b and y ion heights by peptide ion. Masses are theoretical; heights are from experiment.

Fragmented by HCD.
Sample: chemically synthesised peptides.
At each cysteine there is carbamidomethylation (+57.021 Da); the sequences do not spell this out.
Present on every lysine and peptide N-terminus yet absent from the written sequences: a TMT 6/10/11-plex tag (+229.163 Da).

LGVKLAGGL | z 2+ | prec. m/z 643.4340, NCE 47
(132.102 m/z, 6) (y1)
(189.123 m/z, 7) (y2)
(246.145 m/z, 3) (y3)
(317.182 m/z, 2) (y4)
(343.254 m/z, 60) (b1)
(400.276 m/z, 100) (b2)
(428.805 m/z, 48) (b4 2+)
(485.347 m/z, 20) (b5 2+)
(499.344 m/z, 64) (b3)
(520.865 m/z, 9) (b6 2+)
(549.376 m/z, 5) (b7 2+)
(577.887 m/z, 2) (b8 2+)
(787.524 m/z, 15) (y6)
(856.602 m/z, 5) (b4)
(886.592 m/z, 5) (y7)
(943.614 m/z, 12) (y8)

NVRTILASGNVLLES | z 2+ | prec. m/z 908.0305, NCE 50
(106.050 m/z, 24) (y1)
(344.213 m/z, 95) (b1)
(443.282 m/z, 51) (b2)
(499.321 m/z, 44) (b7 2+)
(542.837 m/z, 54) (b8 2+)
(571.348 m/z, 59) (b9 2+)
(599.383 m/z, 19) (b3)
(628.370 m/z, 100) (b10 2+)
(813.514 m/z, 17) (b5)
(926.598 m/z, 13) (b6)
(997.636 m/z, 11) (b7)
(1141.689 m/z, 21) (b9)
(1255.732 m/z, 38) (b10)

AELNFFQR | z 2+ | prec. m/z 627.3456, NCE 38
(175.119 m/z, 67) (y1)
(301.207 m/z, 25) (b1)
(303.178 m/z, 10) (y2)
(430.250 m/z, 49) (b2)
(450.246 m/z, 5) (y3)
(543.334 m/z, 25) (b3)
(597.314 m/z, 10) (y4)
(657.377 m/z, 100) (b4)
(711.357 m/z, 12) (y5)
(804.445 m/z, 74) (b5)
(824.441 m/z, 27) (y6)
(951.514 m/z, 24) (b6)
(953.484 m/z, 18) (y7)

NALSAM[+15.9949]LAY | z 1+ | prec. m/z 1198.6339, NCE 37
(182.081 m/z, 1) (y1)
(253.118 m/z, 1) (y2)
(344.213 m/z, 58) (b1)
(415.250 m/z, 100) (b2)
(528.334 m/z, 81) (b3)
(615.366 m/z, 85) (b4)
(686.403 m/z, 76) (b5)
(833.439 m/z, 15) (b6)
(946.523 m/z, 4) (b7)
(1017.560 m/z, 1) (b8)

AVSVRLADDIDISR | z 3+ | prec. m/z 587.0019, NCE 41
(175.119 m/z, 100) (y1)
(262.151 m/z, 13) (y2)
(301.207 m/z, 21) (b1)
(371.742 m/z, 13) (b5 2+)
(375.235 m/z, 88) (y3)
(400.276 m/z, 21) (b2)
(487.308 m/z, 41) (b3)
(490.262 m/z, 11) (y4)
(521.316 m/z, 33) (b8 2+)
(578.830 m/z, 84) (b9 2+)
(603.346 m/z, 33) (y5)
(635.372 m/z, 6) (b10 2+)
(692.885 m/z, 87) (b11 2+)
(718.373 m/z, 23) (y6)
(833.400 m/z, 12) (y7)
(904.437 m/z, 16) (y8)
(1017.521 m/z, 10) (y9)

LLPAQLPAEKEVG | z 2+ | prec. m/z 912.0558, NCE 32
(343.254 m/z, 66) (b1)
(456.338 m/z, 100) (b2)
(479.774 m/z, 2) (y7 2+)
(624.428 m/z, 8) (b4)
(661.408 m/z, 10) (y4)
(684.390 m/z, 4) (y11 2+)
(752.487 m/z, 14) (b5)
(760.484 m/z, 8) (b10 2+)
(790.451 m/z, 3) (y5)
(825.006 m/z, 17) (b11 2+)
(861.488 m/z, 3) (y6)
(865.571 m/z, 20) (b6)
(874.540 m/z, 10) (b12 2+)
(958.541 m/z, 47) (y7)
(1071.625 m/z, 10) (y8)
(1162.703 m/z, 3) (b9)
(1199.683 m/z, 3) (y9)
(1270.720 m/z, 4) (y10)
(1367.773 m/z, 45) (y11)
(1480.857 m/z, 7) (y12)

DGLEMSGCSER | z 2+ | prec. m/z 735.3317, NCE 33
(175.119 m/z, 83) (y1)
(304.162 m/z, 7) (y2)
(345.197 m/z, 50) (b1)
(402.219 m/z, 20) (b2)
(515.303 m/z, 33) (b3)
(644.345 m/z, 69) (b4)
(695.278 m/z, 19) (y6)
(775.386 m/z, 41) (b5)
(826.318 m/z, 46) (y7)
(862.418 m/z, 21) (b6)
(919.439 m/z, 31) (b7)
(955.361 m/z, 29) (y8)
(1079.470 m/z, 24) (b8)
(1125.466 m/z, 100) (y10)
(1166.502 m/z, 8) (b9)
(1295.545 m/z, 28) (b10)

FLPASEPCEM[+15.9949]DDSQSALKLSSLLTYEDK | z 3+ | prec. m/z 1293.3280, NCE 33
(376.276 m/z, 69) (y1)
(377.239 m/z, 50) (b1)
(490.323 m/z, 100) (b2)
(620.345 m/z, 12) (y3)
(658.413 m/z, 12) (b4)
(745.445 m/z, 12) (b5)
(783.409 m/z, 12) (y4)
(874.487 m/z, 44) (b6)
(878.019 m/z, 12) (y11 2+)
(884.456 m/z, 19) (y5)
(934.561 m/z, 6) (y12 2+)
(997.540 m/z, 12) (y6)
(1013.595 m/z, 6) (y14 2+)
(1077.625 m/z, 6) (y15 2+)
(1110.624 m/z, 6) (y7)
(1121.141 m/z, 31) (y16 2+)
(1178.654 m/z, 19) (y17 2+)
(1197.656 m/z, 12) (y8)
(1284.688 m/z, 31) (y9)
(1397.773 m/z, 6) (y10)
(1502.748 m/z, 12) (y22 2+)

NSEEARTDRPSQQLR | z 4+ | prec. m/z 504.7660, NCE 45
(175.119 m/z, 100) (y1)
(288.203 m/z, 17) (y2)
(344.213 m/z, 53) (b1)
(364.706 m/z, 8) (y6 2+)
(416.262 m/z, 23) (y3)
(431.245 m/z, 60) (b2)
(442.757 m/z, 41) (y7 2+)
(443.244 m/z, 36) (y11 3+)
(458.738 m/z, 6) (b6 2+)
(486.259 m/z, 8) (y12 3+)
(534.267 m/z, 9) (b12 3+)
(544.320 m/z, 17) (y4)
(550.794 m/z, 22) (y9 2+)
(558.284 m/z, 6) (y14 3+)
(560.288 m/z, 59) (b3)
(566.775 m/z, 49) (b8 2+)
(614.648 m/z, 5) (b14 3+)
(631.352 m/z, 33) (y5)
(689.330 m/z, 45) (b4)
(728.405 m/z, 73) (y6)
(760.367 m/z, 10) (b5)

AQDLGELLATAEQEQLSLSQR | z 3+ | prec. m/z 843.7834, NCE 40
(175.119 m/z, 20) (y1)
(301.207 m/z, 6) (b1)
(303.178 m/z, 4) (y2)
(390.210 m/z, 17) (y3)
(429.266 m/z, 4) (b2)
(503.294 m/z, 11) (y4)
(544.293 m/z, 22) (b3)
(590.326 m/z, 20) (y5)
(657.377 m/z, 18) (b4)
(703.410 m/z, 12) (y6)
(714.398 m/z, 20) (b5)
(831.468 m/z, 13) (y7)
(843.441 m/z, 100) (b6)
(956.525 m/z, 55) (b7)
(960.511 m/z, 12) (y8)
(1069.609 m/z, 17) (b8)
(1088.569 m/z, 11) (y9)
(1140.646 m/z, 8) (b9)
(1217.612 m/z, 11) (y10)
(1241.694 m/z, 3) (b10)
(1288.649 m/z, 8) (y11)
(1389.697 m/z, 9) (y12)
(1441.774 m/z, 2) (b12)
(1460.734 m/z, 6) (y13)
(1573.818 m/z, 3) (y14)